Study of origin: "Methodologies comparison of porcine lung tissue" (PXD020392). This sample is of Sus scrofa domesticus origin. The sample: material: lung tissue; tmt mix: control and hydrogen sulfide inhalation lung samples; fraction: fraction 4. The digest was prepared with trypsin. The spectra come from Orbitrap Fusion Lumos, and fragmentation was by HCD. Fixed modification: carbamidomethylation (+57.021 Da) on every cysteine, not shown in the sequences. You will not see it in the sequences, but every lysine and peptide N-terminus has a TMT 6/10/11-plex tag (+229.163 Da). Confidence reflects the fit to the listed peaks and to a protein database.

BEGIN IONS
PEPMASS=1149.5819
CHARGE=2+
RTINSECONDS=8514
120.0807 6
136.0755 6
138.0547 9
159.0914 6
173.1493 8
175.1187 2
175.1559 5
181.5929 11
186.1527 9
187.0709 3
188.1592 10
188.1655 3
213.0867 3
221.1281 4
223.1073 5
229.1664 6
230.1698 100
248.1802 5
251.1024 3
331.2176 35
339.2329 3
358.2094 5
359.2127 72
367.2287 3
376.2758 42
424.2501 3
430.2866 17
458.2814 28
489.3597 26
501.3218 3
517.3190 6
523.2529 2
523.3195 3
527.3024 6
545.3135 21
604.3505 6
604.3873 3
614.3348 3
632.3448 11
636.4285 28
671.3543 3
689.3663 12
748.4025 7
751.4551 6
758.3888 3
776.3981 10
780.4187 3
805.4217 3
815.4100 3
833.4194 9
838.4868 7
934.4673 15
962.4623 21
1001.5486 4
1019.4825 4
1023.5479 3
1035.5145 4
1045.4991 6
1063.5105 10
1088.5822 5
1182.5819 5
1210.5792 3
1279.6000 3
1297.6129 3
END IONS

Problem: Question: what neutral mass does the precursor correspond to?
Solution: 2297.149 Da, from (m/z − 1.00728) × 2.

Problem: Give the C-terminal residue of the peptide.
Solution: It is lysine (K).

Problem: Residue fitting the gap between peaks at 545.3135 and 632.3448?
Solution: Taking the difference yields 87.0313, in agreement with serine (S), residue mass 87.0320.

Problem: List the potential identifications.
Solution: EVSSGSGETFSYSDFLK - 0.99

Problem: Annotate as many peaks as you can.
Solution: 376.2758 (y1), 489.3597 (y2), 636.4285 (y3), 751.4551 (y4), 838.4868 (y5), 1001.5486 (y6), 1088.5822 (y7), 359.2127 (b1), 458.2814 (b2), 545.3135 (b3), 632.3448 (b4), 689.3663 (b5), 776.3981 (b6), 833.4194 (b7), 962.4623 (b8), 1063.5105 (b9), 1210.5792 (b10), 1297.6129 (b11), 527.3024 (b3-H2O), 614.3348 (b4-H2O), 671.3543 (b5-H2O), 758.3888 (b6-H2O), 815.4100 (b7-H2O), 1045.4991 (b9-H2O), 1279.6000 (b11-H2O), 331.2176 (a1), 430.2866 (a2), 517.3190 (a3), 604.3505 (a4), 748.4025 (a6), 805.4217 (a7), 934.4673 (a8), 1035.5145 (a9), 1182.5819 (a10), 187.0709 (int GE), 223.1073 (int SY-CO), 251.1024 (int SY), 120.0807 (imm(F)), 136.0755 (imm(Y)), 230.1698 (tag ion)

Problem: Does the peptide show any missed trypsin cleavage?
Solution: No, none.

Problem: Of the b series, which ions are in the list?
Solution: b1, b2, b3, b4, b5, b6, b7, b8, b9, b10 and b11.

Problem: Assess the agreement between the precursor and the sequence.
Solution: The mass error is +1.0 ppm, as the calculated m/z is 1149.5807.

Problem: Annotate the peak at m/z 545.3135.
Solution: The peak at m/z 545.3135 belongs to b3, i.e. the first 3 residues (EVS), charge 1+.